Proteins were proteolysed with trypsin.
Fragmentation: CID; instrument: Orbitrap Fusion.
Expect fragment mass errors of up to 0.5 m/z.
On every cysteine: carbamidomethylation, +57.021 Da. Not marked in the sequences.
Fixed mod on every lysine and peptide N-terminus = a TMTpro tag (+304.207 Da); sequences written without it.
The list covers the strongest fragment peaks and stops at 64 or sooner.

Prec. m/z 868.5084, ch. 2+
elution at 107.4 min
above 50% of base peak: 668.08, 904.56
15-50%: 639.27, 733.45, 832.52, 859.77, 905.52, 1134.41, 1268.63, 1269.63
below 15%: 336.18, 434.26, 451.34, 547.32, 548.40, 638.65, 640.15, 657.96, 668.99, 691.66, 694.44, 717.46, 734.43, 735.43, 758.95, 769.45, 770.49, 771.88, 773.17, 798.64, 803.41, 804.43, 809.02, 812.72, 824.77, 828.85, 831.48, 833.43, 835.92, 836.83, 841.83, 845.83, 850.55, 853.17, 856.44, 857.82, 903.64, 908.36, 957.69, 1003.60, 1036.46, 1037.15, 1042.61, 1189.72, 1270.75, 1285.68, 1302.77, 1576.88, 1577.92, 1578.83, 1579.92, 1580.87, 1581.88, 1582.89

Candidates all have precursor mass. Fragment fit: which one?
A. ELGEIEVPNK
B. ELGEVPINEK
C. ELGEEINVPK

B, peptide ELGEVPINEK. b and y ion matches: 8 for A, 12 for B and 9 for C.

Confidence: almost certain
Annotated peaks:
434.26,b1
451.34,y1
547.32,b2
694.44,y3
733.45,b4
734.43,b4 isotope
804.43,a5
832.52,b5
833.43,b5 isotope
859.77,parent-18^2+
904.56,y5
905.52,y5 isotope
1003.60,y6
1042.61,b7
1189.72,y8
1268.63,b9-17
1269.63,b9-17 isotope
1285.68,b9
1302.77,y9